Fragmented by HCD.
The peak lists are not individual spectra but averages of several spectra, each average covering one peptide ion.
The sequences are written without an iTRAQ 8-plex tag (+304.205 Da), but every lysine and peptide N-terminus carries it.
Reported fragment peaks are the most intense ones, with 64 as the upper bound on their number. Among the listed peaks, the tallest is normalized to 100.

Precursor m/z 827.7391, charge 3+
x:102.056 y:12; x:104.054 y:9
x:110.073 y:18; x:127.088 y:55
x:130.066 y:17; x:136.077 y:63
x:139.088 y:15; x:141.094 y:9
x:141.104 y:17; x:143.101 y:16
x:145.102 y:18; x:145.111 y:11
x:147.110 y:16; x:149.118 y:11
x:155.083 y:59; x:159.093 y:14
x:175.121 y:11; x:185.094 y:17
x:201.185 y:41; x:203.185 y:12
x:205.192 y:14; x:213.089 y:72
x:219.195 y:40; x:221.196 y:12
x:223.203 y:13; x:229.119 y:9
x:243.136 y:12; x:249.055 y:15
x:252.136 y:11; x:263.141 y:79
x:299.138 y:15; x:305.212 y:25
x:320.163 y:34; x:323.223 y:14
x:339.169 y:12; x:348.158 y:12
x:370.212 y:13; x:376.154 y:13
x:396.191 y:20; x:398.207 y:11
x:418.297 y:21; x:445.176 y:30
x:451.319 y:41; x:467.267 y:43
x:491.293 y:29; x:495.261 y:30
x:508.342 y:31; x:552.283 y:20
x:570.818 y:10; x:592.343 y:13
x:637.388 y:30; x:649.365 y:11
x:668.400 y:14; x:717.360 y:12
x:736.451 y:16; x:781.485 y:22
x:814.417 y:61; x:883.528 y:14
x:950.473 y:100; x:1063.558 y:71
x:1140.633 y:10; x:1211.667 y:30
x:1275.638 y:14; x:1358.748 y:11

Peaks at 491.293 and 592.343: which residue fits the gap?
The step is 101.050; threonine (T) has residue mass 101.048 and matches it.

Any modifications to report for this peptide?
Modifications to report: none.

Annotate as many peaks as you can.
263.141 (y2), 320.163 (y3), 717.360 (y8), 814.417 (y9), 491.293 (b1), 592.343 (b2), 649.365 (b3), 950.473 (b5), 1063.558 (b6), 1275.638 (b8), 252.136 (int PPG), 299.138 (int PGSG), 339.169 (int PPGS), 376.154 (int PDY), 396.191 (int PPGSG), 398.207 (int PGSGV), 495.261 (int PPGSGV), 136.077 (imm(Y)), 159.093 (imm(W)), 305.212 (intact tag)

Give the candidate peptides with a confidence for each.
WTGWDIPDYSAAPPGSGVGPF
Estimated confidence: 0.99
Other contenders: none

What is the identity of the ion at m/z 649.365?
It is b3 at m/z 649.365: the first 3 residues (WTG), charge 1+.

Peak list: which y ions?
y2, y3, y8 and y9.

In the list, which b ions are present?
b1, b2, b3, b5, b6 and b8.